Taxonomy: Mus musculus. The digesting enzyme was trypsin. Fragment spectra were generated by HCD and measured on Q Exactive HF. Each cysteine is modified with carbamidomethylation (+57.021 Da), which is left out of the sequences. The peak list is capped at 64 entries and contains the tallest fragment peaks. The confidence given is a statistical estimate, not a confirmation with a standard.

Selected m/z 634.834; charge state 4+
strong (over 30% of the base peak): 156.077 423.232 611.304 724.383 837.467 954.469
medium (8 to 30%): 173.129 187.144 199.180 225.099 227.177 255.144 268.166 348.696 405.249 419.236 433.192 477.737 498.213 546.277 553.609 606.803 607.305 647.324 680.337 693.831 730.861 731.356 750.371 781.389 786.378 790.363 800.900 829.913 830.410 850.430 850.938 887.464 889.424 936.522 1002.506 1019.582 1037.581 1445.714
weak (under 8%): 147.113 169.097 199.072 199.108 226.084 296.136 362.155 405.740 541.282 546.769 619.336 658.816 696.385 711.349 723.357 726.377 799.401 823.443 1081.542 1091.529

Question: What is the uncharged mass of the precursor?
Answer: 2535.307 Da; that is (m/z − 1.00728) times 4.

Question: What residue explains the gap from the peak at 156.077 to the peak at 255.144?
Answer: That is a gap of 99.067, so it matches valine (V) (residue mass 99.068).

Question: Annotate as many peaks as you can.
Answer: 156.08 = y1, 255.14 = y2, 423.23 = y4, 786.38 = y7, 954.47 = y9, 477.74 = y9^2, 1091.53 = y10, 693.83 = y13^2, 750.37 = y14^2, 800.90 = y15^2, 850.43 = y16^2, 227.18 = b2, 611.30 = b5, 724.38 = b6, 837.47 = b7, 419.24 = b7^2, 1037.58 = b9, 199.18 = a2, 696.39 = a6, 169.10 = internal PA, 199.11 = internal TP, 225.10 = internal SH, 268.17 = internal PAV, 296.14 = internal ASH, 362.16 = internal SHH, 433.19 = internal ASHH, 498.21 = internal LSHC, 850.94 = y16^2 iso1

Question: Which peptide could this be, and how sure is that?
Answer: LLSHCLLVTLASHHPADFTPAVH
Conf.: very high, 99%

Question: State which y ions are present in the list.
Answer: y1, y2, y4, y7, y9, y10, y13, y14, y15 and y16.

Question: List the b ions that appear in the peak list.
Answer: b2, b5, b6, b7 and b9.

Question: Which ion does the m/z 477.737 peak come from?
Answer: The ion at m/z 477.737 is y9^2, corresponding to the last 9 residues (PADFTPAVH), charge 2+.

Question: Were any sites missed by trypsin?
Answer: Missed cleavages: none.